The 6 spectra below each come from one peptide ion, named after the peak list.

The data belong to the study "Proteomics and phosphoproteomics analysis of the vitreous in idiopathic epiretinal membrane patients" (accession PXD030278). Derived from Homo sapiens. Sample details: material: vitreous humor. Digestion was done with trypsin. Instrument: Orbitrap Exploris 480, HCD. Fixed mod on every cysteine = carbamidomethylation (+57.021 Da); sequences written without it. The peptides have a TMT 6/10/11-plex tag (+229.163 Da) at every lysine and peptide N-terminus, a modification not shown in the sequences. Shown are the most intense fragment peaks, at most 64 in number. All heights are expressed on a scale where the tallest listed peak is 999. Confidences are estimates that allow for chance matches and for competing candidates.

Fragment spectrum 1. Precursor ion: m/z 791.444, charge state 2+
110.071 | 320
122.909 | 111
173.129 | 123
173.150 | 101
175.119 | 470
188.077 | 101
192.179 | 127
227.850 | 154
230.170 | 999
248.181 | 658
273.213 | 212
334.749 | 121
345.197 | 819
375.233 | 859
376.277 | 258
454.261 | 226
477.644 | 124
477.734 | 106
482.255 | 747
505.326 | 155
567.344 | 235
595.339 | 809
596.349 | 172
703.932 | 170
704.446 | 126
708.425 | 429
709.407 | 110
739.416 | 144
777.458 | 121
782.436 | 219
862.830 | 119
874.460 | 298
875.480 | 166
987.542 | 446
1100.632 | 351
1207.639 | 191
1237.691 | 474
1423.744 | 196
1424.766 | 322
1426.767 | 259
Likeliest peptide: DHLISVTPDSIR [firm, 99%]
Molecular formula: C66[13C]4H117N18[15N]O22; Calculated mass: 1580.8725 Da; Measured neutral mass: 1580.873 Da; Order not fixed by the main ion series: S5-D9, S10-I11
Matched peaks:
110.071 | 320 [immonium H]
122.909 | 111 [n/a]
173.129 | 123 [n/a]
173.150 | 101 [n/a]
175.119 | 470 [y1]
188.077 | 101 [n/a]
192.179 | 127 [n/a]
227.850 | 154 [n/a]
230.170 | 999 [intact tag]
248.181 | 658 [n/a]
273.213 | 212 [n/a]
334.749 | 121 [n/a]
345.197 | 819 [b1]
375.233 | 859 [y3]
376.277 | 258 [n/a]
454.261 | 226 [a2]
477.644 | 124 [n/a]
477.734 | 106 [n/a]
482.255 | 747 [b2]
505.326 | 155 [n/a]
567.344 | 235 [a3]
595.339 | 809 [b3]
596.349 | 172 [n/a]
703.932 | 170 [n/a]
704.446 | 126 [n/a]
708.425 | 429 [b4]
709.407 | 110 [n/a]
739.416 | 144 [n/a]
777.458 | 121 [b5-H2O]
782.436 | 219 [parent-H2O++]
862.830 | 119 [n/a]
874.460 | 298 [y8]
875.480 | 166 [n/a]
987.542 | 446 [y9]
1100.632 | 351 [y10]
1207.639 | 191 [b9]
1237.691 | 474 [y11]
1423.744 | 196 [n/a]
1424.766 | 322 [n/a]
1426.767 | 259 [n/a]

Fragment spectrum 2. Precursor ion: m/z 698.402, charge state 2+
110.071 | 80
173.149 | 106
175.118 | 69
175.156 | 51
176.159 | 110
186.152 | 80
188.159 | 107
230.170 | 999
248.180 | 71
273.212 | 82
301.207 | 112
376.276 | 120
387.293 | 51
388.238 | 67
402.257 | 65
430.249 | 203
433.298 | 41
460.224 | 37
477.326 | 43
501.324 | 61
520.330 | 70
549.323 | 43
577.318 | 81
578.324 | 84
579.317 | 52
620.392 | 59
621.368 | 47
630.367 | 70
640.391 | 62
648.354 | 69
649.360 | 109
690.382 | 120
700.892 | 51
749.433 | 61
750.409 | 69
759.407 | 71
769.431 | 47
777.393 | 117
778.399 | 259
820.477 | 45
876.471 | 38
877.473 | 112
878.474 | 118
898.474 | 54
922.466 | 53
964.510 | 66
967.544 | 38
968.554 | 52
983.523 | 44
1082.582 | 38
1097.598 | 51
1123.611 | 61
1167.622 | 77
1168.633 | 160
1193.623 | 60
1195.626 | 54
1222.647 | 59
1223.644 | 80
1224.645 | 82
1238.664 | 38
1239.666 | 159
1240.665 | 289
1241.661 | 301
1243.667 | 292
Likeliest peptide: SMTVEVSGK [good, 90%]
Molecular formula: C54[13C]8H108N12[15N]2O19S; Calculated mass: 1394.7845 Da; Measured neutral mass: 1394.789 Da; Order not fixed by the main ion series: S1-V4, E5-V6
Matched peaks:
110.071 | 80 [n/a]
173.149 | 106 [n/a]
175.118 | 69 [n/a]
175.156 | 51 [n/a]
176.159 | 110 [n/a]
186.152 | 80 [n/a]
188.159 | 107 [n/a]
230.170 | 999 [intact tag]
248.180 | 71 [n/a]
273.212 | 82 [n/a]
301.207 | 112 [n/a]
376.276 | 120 [y1]
387.293 | 51 [n/a]
388.238 | 67 [n/a]
402.257 | 65 [n/a]
430.249 | 203 [n/a]
433.298 | 41 [y2]
460.224 | 37 [n/a]
477.326 | 43 [n/a]
501.324 | 61 [n/a]
520.330 | 70 [y3]
549.323 | 43 [n/a]
577.318 | 81 [n/a]
578.324 | 84 [n/a]
579.317 | 52 [n/a]
620.392 | 59 [n/a]
621.368 | 47 [n/a]
630.367 | 70 [n/a]
640.391 | 62 [n/a]
648.354 | 69 [b4]
649.360 | 109 [n/a]
690.382 | 120 [n/a]
700.892 | 51 [n/a]
749.433 | 61 [n/a]
750.409 | 69 [n/a]
759.407 | 71 [n/a]
769.431 | 47 [n/a]
777.393 | 117 [n/a]
778.399 | 259 [n/a]
820.477 | 45 [n/a]
876.471 | 38 [b6]
877.473 | 112 [n/a]
878.474 | 118 [n/a]
898.474 | 54 [n/a]
922.466 | 53 [n/a]
964.510 | 66 [n/a]
967.544 | 38 [n/a]
968.554 | 52 [n/a]
983.523 | 44 [n/a]
1082.582 | 38 [n/a]
1097.598 | 51 [n/a]
1123.611 | 61 [n/a]
1167.622 | 77 [n/a]
1168.633 | 160 [n/a]
1193.623 | 60 [n/a]
1195.626 | 54 [n/a]
1222.647 | 59 [n/a]
1223.644 | 80 [n/a]
1224.645 | 82 [n/a]
1238.664 | 38 [n/a]
1239.666 | 159 [n/a]
1240.665 | 289 [n/a]
1241.661 | 301 [n/a]
1243.667 | 292 [n/a]

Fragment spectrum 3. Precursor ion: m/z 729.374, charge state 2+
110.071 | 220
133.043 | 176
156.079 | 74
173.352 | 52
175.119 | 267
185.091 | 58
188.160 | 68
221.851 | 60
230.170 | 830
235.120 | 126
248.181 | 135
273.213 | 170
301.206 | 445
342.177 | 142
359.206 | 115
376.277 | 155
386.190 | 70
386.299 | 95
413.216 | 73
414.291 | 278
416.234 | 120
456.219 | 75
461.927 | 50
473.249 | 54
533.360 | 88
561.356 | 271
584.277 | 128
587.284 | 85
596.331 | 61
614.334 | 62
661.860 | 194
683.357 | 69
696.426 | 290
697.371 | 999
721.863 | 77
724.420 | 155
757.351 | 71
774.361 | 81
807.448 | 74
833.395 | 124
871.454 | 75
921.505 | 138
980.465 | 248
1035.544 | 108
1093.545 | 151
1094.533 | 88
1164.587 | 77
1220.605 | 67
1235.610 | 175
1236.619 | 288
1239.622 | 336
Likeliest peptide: AIFYM[Oxidation]NNPSR [firm, 99%]
Molecular formula: C62[13C]4H101N16[15N]O18S; Calculated mass: 1456.7336 Da; Measured neutral mass: 1456.733 Da; Order not fixed by the main ion series: P8-S9
Matched peaks:
110.071 | 220 [n/a]
133.043 | 176 [n/a]
156.079 | 74 [n/a]
173.352 | 52 [n/a]
175.119 | 267 [y1]
185.091 | 58 [n/a]
188.160 | 68 [n/a]
221.851 | 60 [n/a]
230.170 | 830 [intact tag]
235.120 | 126 [n/a]
248.181 | 135 [n/a]
273.213 | 170 [a1]
301.206 | 445 [b1]
342.177 | 142 [y3-NH3]
359.206 | 115 [y3]
376.277 | 155 [n/a]
386.190 | 70 [n/a]
386.299 | 95 [a2]
413.216 | 73 [n/a]
414.291 | 278 [b2]
416.234 | 120 [n/a]
456.219 | 75 [y4-NH3]
461.927 | 50 [n/a]
473.249 | 54 [y4]
533.360 | 88 [a3]
561.356 | 271 [b3]
584.277 | 128 [n/a]
587.284 | 85 [y5]
596.331 | 61 [n/a]
614.334 | 62 [n/a]
661.860 | 194 [n/a]
683.357 | 69 [n/a]
696.426 | 290 [a4]
697.371 | 999 [parent-CH4SO++]
721.863 | 77 [n/a]
724.420 | 155 [b4]
757.351 | 71 [n/a]
774.361 | 81 [n/a]
807.448 | 74 [n/a]
833.395 | 124 [n/a]
871.454 | 75 [b5]
921.505 | 138 [b6-CH4SO]
980.465 | 248 [n/a]
1035.544 | 108 [b7-CH4SO]
1093.545 | 151 [y9-CH4SO]
1094.533 | 88 [n/a]
1164.587 | 77 [n/a]
1220.605 | 67 [n/a]
1235.610 | 175 [n/a]
1236.619 | 288 [n/a]
1239.622 | 336 [n/a]

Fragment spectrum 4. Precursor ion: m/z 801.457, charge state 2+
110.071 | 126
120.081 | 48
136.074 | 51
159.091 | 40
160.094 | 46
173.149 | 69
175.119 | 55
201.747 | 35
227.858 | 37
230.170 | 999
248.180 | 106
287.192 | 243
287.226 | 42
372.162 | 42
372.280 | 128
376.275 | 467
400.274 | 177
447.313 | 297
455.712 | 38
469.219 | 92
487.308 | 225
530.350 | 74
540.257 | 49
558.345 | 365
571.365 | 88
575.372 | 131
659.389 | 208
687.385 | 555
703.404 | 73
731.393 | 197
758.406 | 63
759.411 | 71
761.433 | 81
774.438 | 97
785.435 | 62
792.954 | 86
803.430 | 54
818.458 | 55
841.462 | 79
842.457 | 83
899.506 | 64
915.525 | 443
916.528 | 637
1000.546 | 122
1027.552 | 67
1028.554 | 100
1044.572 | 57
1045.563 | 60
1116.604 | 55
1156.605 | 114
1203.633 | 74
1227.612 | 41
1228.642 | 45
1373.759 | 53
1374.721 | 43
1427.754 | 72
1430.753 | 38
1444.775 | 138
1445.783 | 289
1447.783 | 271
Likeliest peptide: GLSAEPGWQAK [firm, 99%]
Molecular formula: C67[13C]8H118N16[15N]2O20; Calculated mass: 1600.8979 Da; Measured neutral mass: 1600.899 Da; Order not fixed by the main ion series: P6-G7
Matched peaks:
110.071 | 126 [n/a]
120.081 | 48 [n/a]
136.074 | 51 [n/a]
159.091 | 40 [immonium W]
160.094 | 46 [n/a]
173.149 | 69 [n/a]
175.119 | 55 [n/a]
201.747 | 35 [n/a]
227.858 | 37 [n/a]
230.170 | 999 [intact tag]
248.180 | 106 [n/a]
287.192 | 243 [b1]
287.226 | 42 [n/a]
372.162 | 42 [n/a]
372.280 | 128 [a2]
376.275 | 467 [y1]
400.274 | 177 [b2]
447.313 | 297 [y2]
455.712 | 38 [n/a]
469.219 | 92 [internal PGWQ]
487.308 | 225 [b3]
530.350 | 74 [a4]
540.257 | 49 [internal PGWQA]
558.345 | 365 [b4]
571.365 | 88 [n/a]
575.372 | 131 [y3]
659.389 | 208 [a5]
687.385 | 555 [b5]
703.404 | 73 [n/a]
731.393 | 197 [n/a]
758.406 | 63 [n/a]
759.411 | 71 [n/a]
761.433 | 81 [n/a]
774.438 | 97 [n/a]
785.435 | 62 [n/a]
792.954 | 86 [n/a]
803.430 | 54 [n/a]
818.458 | 55 [n/a]
841.462 | 79 [b7]
842.457 | 83 [n/a]
899.506 | 64 [n/a]
915.525 | 443 [y6]
916.528 | 637 [n/a]
1000.546 | 122 [n/a]
1027.552 | 67 [b8]
1028.554 | 100 [n/a]
1044.572 | 57 [y7]
1045.563 | 60 [n/a]
1116.604 | 55 [n/a]
1156.605 | 114 [n/a]
1203.633 | 74 [n/a]
1227.612 | 41 [n/a]
1228.642 | 45 [n/a]
1373.759 | 53 [n/a]
1374.721 | 43 [n/a]
1427.754 | 72 [n/a]
1430.753 | 38 [n/a]
1444.775 | 138 [n/a]
1445.783 | 289 [n/a]
1447.783 | 271 [n/a]

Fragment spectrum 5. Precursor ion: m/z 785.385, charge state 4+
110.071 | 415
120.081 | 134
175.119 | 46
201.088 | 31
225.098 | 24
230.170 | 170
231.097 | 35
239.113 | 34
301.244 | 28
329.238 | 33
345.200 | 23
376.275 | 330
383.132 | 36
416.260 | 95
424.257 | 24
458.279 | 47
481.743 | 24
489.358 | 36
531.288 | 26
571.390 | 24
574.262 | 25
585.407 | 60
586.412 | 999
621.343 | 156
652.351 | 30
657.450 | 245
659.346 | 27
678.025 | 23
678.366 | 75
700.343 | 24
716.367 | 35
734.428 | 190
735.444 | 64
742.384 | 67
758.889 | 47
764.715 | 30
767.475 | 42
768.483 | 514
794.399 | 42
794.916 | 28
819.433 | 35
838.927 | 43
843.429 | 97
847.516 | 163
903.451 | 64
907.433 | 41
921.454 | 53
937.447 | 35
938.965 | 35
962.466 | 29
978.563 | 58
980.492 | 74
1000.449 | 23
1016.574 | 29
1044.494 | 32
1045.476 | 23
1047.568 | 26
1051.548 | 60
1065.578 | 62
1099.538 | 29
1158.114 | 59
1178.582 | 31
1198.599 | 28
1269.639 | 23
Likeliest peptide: DLYILMSHTSGSAAEAFAHTM[Oxidation]QDLQR [firm, 99%]
Molecular formula: C132[13C]4H213N36[15N]O44S2; Calculated mass: 3137.5113 Da; Measured neutral mass: 3137.511 Da; Order not fixed by the main ion series: H8-T9, S10-A14, F17-A18, T20-M21, L24-Q25
Matched peaks:
110.071 | 415 [immonium H]
120.081 | 134 [immonium F]
175.119 | 46 [y1]
201.088 | 31 [n/a]
225.098 | 24 [n/a]
230.170 | 170 [intact tag]
231.097 | 35 [n/a]
239.113 | 34 [n/a]
301.244 | 28 [n/a]
329.238 | 33 [n/a]
345.200 | 23 [b1]
376.275 | 330 [n/a]
383.132 | 36 [n/a]
416.260 | 95 [y3]
424.257 | 24 [n/a]
458.279 | 47 [b2]
481.743 | 24 [n/a]
489.358 | 36 [n/a]
531.288 | 26 [y4]
571.390 | 24 [n/a]
574.262 | 25 [n/a]
585.407 | 60 [n/a]
586.412 | 999 [n/a]
621.343 | 156 [b3]
652.351 | 30 [b9++]
657.450 | 245 [n/a]
659.346 | 27 [y5]
678.025 | 23 [n/a]
678.366 | 75 [n/a]
700.343 | 24 [n/a]
716.367 | 35 [n/a]
734.428 | 190 [b4]
735.444 | 64 [n/a]
742.384 | 67 [y6-CH4SO]
758.889 | 47 [b12-H2O++]
764.715 | 30 [n/a]
767.475 | 42 [n/a]
768.483 | 514 [n/a]
794.399 | 42 [b13-H2O++]
794.916 | 28 [n/a]
819.433 | 35 [n/a]
838.927 | 43 [b14++]
843.429 | 97 [y7-CH4SO]
847.516 | 163 [b5]
903.451 | 64 [b15++]
907.433 | 41 [y7]
921.454 | 53 [n/a]
937.447 | 35 [n/a]
938.965 | 35 [b16++]
962.466 | 29 [n/a]
978.563 | 58 [b6]
980.492 | 74 [y8-CH4SO]
1000.449 | 23 [n/a]
1016.574 | 29 [n/a]
1044.494 | 32 [y8]
1045.476 | 23 [n/a]
1047.568 | 26 [b7-H2O]
1051.548 | 60 [n/a]
1065.578 | 62 [b7]
1099.538 | 29 [n/a]
1158.114 | 59 [n/a]
1178.582 | 31 [n/a]
1198.599 | 28 [y10-CH4SO]
1269.639 | 23 [y11-CH4SO]

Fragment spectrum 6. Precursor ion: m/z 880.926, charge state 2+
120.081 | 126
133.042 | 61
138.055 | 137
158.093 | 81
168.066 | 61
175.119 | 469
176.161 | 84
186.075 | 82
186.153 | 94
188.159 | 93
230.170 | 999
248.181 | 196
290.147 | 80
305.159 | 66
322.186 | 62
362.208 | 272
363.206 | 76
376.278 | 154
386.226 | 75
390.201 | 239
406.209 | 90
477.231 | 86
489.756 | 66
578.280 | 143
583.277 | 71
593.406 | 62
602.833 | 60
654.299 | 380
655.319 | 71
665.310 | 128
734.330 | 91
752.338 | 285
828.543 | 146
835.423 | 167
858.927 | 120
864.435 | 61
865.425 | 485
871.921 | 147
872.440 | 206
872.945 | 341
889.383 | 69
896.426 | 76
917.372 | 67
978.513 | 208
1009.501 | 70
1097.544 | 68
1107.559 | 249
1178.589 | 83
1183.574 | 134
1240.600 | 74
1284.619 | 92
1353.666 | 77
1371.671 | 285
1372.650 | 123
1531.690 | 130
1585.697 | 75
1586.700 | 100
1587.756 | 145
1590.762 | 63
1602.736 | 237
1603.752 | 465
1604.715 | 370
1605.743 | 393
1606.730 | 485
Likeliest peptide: CSTSSLLEACTFR [firm, 99%]
Molecular formula: C70[13C]4H122N19[15N]O25S2; Calculated mass: 1759.8436 Da; Measured neutral mass: 1759.837 Da; Order not fixed by the main ion series: C10-T11
Matched peaks:
120.081 | 126 [immonium F]
133.042 | 61 [immonium C(cam)]
138.055 | 137 [n/a]
158.093 | 81 [y1-NH3]
168.066 | 61 [n/a]
175.119 | 469 [y1]
176.161 | 84 [n/a]
186.075 | 82 [n/a]
186.153 | 94 [n/a]
188.159 | 93 [n/a]
230.170 | 999 [intact tag]
248.181 | 196 [n/a]
290.147 | 80 [n/a]
305.159 | 66 [y2-NH3]
322.186 | 62 [y2]
362.208 | 272 [a1]
363.206 | 76 [n/a]
376.278 | 154 [n/a]
386.226 | 75 [n/a]
390.201 | 239 [b1]
406.209 | 90 [y3-NH3]
477.231 | 86 [b2]
489.756 | 66 [n/a]
578.280 | 143 [b3]
583.277 | 71 [n/a]
593.406 | 62 [n/a]
602.833 | 60 [n/a]
654.299 | 380 [y5]
655.319 | 71 [n/a]
665.310 | 128 [b4]
734.330 | 91 [b5-H2O]
752.338 | 285 [b5]
828.543 | 146 [n/a]
835.423 | 167 [n/a]
858.927 | 120 [n/a]
864.435 | 61 [n/a]
865.425 | 485 [b6]
871.921 | 147 [parent-H2O++]
872.440 | 206 [n/a]
872.945 | 341 [n/a]
889.383 | 69 [n/a]
896.426 | 76 [y7]
917.372 | 67 [n/a]
978.513 | 208 [b7]
1009.501 | 70 [y8]
1097.544 | 68 [n/a]
1107.559 | 249 [b8]
1178.589 | 83 [b9]
1183.574 | 134 [y10]
1240.600 | 74 [n/a]
1284.619 | 92 [y11]
1353.666 | 77 [n/a]
1371.671 | 285 [y12]
1372.650 | 123 [n/a]
1531.690 | 130 [n/a]
1585.697 | 75 [n/a]
1586.700 | 100 [n/a]
1587.756 | 145 [n/a]
1590.762 | 63 [n/a]
1602.736 | 237 [n/a]
1603.752 | 465 [n/a]
1604.715 | 370 [n/a]
1605.743 | 393 [n/a]
1606.730 | 485 [n/a]